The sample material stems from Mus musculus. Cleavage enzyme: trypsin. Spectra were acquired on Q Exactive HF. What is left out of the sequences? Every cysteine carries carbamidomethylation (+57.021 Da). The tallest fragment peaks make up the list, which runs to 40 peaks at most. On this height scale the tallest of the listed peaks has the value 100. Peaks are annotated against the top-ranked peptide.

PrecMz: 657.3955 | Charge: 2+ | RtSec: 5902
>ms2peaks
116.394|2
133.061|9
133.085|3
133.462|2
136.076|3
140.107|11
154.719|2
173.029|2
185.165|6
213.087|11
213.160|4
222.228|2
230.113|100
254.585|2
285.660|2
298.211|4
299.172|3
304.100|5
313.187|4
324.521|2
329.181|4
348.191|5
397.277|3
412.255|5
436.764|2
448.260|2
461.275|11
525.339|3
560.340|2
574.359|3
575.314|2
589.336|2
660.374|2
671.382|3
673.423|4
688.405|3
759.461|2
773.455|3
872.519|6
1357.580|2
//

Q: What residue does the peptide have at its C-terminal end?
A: Asparagine, symbol N.

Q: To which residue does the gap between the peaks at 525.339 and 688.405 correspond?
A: Observed 163.066, residue mass 163.063, matched to tyrosine (Y).

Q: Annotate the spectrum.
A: y1 +N = 133.06 | y2 +P = 230.11 | y3 +V = 329.18 | b2 +LV = 213.16 | b4 +AQ = 412.26 | b5 +L = 525.34 | b6 +Y = 688.41 | b7 +K(prop) = 872.52 | b7^2 = 436.76 | y2-NH3 = 213.09 | b6-NH3 = 671.38 | a2 = 185.17 | int K(prop)I = 298.21 | int VAQ = 299.17 | int AQL = 313.19 | int YK(prop) = 348.19 | int K(prop)IV = 397.28 | int LYK(prop) = 461.28 | int YK(prop)IV = 560.34 | int LYK(prop)I = 574.36 | int QLYK(prop) = 589.34 | immonium Y = 136.08

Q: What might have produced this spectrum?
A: LVAQLYK(prop)IVPN
ID confidence: very likely, 90%
Next best: n/a

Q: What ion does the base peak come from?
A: m/z 230.113 = y2; the last 2 residues (PN), charge 1+.

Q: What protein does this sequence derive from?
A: Citrate synthase, mitochondrial (Cs, Q9CZU6), residues 376 to 386.

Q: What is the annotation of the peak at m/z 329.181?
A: At m/z 329.181 the ion is y3, which denotes the last 3 residues (VPN), charge 1+.

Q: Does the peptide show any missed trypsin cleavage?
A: None present.